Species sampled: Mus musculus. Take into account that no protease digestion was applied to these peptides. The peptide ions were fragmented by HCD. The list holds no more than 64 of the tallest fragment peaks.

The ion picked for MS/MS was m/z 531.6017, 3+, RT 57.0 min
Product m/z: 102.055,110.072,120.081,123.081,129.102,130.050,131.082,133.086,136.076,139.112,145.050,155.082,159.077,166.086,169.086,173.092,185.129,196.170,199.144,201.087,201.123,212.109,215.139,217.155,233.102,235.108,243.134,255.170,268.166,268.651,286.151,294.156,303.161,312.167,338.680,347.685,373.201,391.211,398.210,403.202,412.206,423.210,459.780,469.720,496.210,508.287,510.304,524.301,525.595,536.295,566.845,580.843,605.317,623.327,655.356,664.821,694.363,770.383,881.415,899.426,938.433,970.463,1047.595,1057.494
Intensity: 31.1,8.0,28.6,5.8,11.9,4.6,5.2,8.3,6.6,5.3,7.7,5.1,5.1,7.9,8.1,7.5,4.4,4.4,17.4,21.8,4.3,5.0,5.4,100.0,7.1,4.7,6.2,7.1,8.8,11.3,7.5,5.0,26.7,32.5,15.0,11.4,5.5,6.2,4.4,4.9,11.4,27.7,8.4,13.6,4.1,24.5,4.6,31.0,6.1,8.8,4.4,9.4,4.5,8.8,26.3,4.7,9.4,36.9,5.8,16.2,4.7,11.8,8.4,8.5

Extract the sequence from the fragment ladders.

Precursor m/z = 531.6017, charge = 3+, neutral mass = 1591.783 Da.

y-ion series, C-terminus onward, starting at 19.018 (water plus a proton):
y1 166.086: +147.068 = F
y 508.287: +342.201 = a gap (residues unknown)
y 655.356: +147.069 = F
y 770.383: +115.027 = D
y 899.426: +129.043 = E
y 970.463: +71.037 = A
y 1057.494: +87.031 = S
Last y ion to whole peptide (MH+): 535.30 = a gap (residues unknown)

From the N-terminus, the b series, with one proton (1.007) as its origin:
b2 286.151: +285.144 = possibly E + R, or V + W
b3 423.210: +137.059 = H
b4 536.295: +113.085 = L/I
b5 623.327: +87.032 = S
b6 694.363: +71.036 = A
b8 938.433: +244.070 = possibly D + E, or M(+15.99) + P

Putting the steps together: [gap 285.144]HLSAEDF[gap 342.201]F. This is not a full sequence. Any L could be I.

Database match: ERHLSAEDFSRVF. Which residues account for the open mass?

Gap 285.144 -> ER (285.144)
Gap 342.201 -> SRV (342.202)
Peptide mass: 1591.774 Da (calculated).

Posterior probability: 0.99
Assigned peaks: a1+ 102.055 | imm. H 110.072 | imm. F 120.081 | SA-CO internal 131.082 | SA internal 159.077 | y1+ 166.086 | AE-CO internal 173.092 | AE internal 201.087 | LS internal 201.123 | b3++ 212.109 | FS internal 235.108 | b4++ 268.651 | b2+ 286.151 | b5-H2O++ 303.161 | b5++ 312.167 | b6-H2O++ 338.680 | b6++ 347.685 | FSR-H2O internal 373.201 | FSR internal 391.211 | b7-H2O++ 403.202 | b7++ 412.206 | b3+ 423.210 | b8++ 469.720 | y4+ 508.287 | p-H2O+++ 525.595 | b4+ 536.295 | b5-H2O+ 605.317 | b5+ 623.327 | y5+ 655.356 | b11++ 664.821 | b6+ 694.363 | y6+ 770.383 | y7-H2O+ 881.415 | y7+ 899.426 | b8+ 938.433 | y8+ 970.463 | y9+ 1057.494